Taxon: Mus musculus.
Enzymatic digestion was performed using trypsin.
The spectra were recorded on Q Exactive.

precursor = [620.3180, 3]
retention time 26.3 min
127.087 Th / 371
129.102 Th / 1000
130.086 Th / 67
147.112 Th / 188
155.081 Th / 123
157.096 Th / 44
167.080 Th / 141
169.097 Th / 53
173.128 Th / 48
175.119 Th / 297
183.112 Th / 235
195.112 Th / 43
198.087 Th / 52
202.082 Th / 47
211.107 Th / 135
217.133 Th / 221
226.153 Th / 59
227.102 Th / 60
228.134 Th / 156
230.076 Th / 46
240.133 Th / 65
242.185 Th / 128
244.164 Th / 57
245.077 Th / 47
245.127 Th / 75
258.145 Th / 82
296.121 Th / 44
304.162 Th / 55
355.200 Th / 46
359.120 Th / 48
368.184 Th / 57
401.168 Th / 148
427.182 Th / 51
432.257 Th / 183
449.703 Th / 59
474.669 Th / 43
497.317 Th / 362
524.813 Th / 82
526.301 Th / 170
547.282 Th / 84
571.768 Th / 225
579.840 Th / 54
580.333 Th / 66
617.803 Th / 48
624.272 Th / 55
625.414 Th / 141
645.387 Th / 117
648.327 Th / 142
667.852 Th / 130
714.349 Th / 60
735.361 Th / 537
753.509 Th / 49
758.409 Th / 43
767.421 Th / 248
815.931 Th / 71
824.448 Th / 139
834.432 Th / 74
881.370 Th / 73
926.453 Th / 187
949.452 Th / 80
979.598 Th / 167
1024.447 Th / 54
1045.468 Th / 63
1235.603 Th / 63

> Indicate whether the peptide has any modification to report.
Yes, the peptide carries phosphorylation on S7.

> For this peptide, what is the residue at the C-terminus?
Lysine, i.e. K.

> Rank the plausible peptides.
LNDELQS[Phospho]PEKKPRPK (99%)

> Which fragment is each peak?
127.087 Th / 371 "?"
129.102 Th / 1000 "y1-18"
130.086 Th / 67 "y1-17"
147.112 Th / 188 "y1"
155.081 Th / 123 "?"
157.096 Th / 44 "?"
167.080 Th / 141 "?"
169.097 Th / 53 "?"
173.128 Th / 48 "?"
175.119 Th / 297 "?"
183.112 Th / 235 "?"
195.112 Th / 43 "?"
198.087 Th / 52 "?"
202.082 Th / 47 "?"
211.107 Th / 135 "b2-17"
217.133 Th / 221 "?"
226.153 Th / 59 "y2-18"
227.102 Th / 60 "?"
228.134 Th / 156 "b2"
230.076 Th / 46 "?"
240.133 Th / 65 "?"
242.185 Th / 128 "?"
244.164 Th / 57 "y2"
245.077 Th / 47 "?"
245.127 Th / 75 "?"
258.145 Th / 82 "?"
296.121 Th / 44 "?"
304.162 Th / 55 "?"
355.200 Th / 46 "?"
359.120 Th / 48 "int NDE"
368.184 Th / 57 "?"
401.168 Th / 148 "?"
427.182 Th / 51 "?"
432.257 Th / 183 "?"
449.703 Th / 59 "?"
474.669 Th / 43 "?"
497.317 Th / 362 "y4"
524.813 Th / 82 "y9-98^2+"
526.301 Th / 170 "?"
547.282 Th / 84 "?"
571.768 Th / 225 "?"
579.840 Th / 54 "?"
580.333 Th / 66 "?"
617.803 Th / 48 "?"
624.272 Th / 55 "?"
625.414 Th / 141 "y5"
645.387 Th / 117 "y11-98^2+"
648.327 Th / 142 "?"
667.852 Th / 130 "?"
714.349 Th / 60 "?"
735.361 Th / 537 "?"
753.509 Th / 49 "y6"
758.409 Th / 43 "?"
767.421 Th / 248 "y13-98^2+"
815.931 Th / 71 "?"
824.448 Th / 139 "y14-98^2+"
834.432 Th / 74 "?"
881.370 Th / 73 "?"
926.453 Th / 187 "?"
949.452 Th / 80 "?"
979.598 Th / 167 "y8"
1024.447 Th / 54 "?"
1045.468 Th / 63 "?"
1235.603 Th / 63 "?"

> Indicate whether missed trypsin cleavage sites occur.
1 missed: after K10.

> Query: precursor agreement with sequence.
Compared with the calculated m/z (620.3189), the error amounts to -1.5 ppm.